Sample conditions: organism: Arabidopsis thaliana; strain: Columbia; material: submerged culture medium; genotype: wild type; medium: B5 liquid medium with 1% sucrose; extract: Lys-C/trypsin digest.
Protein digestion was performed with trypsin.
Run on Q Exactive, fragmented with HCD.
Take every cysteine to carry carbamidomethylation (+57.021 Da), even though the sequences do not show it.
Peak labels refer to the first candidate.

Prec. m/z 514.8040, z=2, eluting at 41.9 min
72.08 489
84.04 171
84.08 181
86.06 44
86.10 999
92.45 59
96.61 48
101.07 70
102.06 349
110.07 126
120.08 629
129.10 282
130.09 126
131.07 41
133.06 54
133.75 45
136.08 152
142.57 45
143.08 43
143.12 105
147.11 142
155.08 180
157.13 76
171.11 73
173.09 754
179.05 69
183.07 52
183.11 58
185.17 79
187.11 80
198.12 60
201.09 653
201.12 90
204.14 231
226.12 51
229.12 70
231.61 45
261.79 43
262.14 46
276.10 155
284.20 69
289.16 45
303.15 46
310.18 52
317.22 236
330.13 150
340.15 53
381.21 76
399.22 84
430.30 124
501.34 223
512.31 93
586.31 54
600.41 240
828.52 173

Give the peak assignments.
147.11 = y(1), 204.14 = y(2), 317.22 = y(3), 430.30 = y(4), 501.34 = y(5), 600.41 = y(6), 828.52 = y(8), 201.09 = b(2), 330.13 = b(3), 129.10 = y(1)-H2O, 130.09 = y(1)-NH3, 187.11 = y(2)-NH3, 173.09 = a(2), 143.12 = internal VA-CO, 171.11 = internal VA, 201.12 = internal EV-CO, 229.12 = internal EV, 284.20 = internal VAL, 399.22 = internal EVVA, 72.08 = imm V, 84.04 = imm E-H2O, 84.08 = imm K-NH3, 86.10 = imm L/I, 102.06 = imm E

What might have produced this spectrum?
AEEVVALLGK [99%]

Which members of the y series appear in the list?
y1, y2, y3, y4, y5, y6 and y8.

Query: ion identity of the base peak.
The peak at m/z 86.10 belongs to imm L/I, i.e. the immonium ion of leucine or isoleucine.

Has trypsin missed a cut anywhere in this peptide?
No.

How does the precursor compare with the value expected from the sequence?
m/z calculated: 514.8030. Resulting error: +2.0 ppm.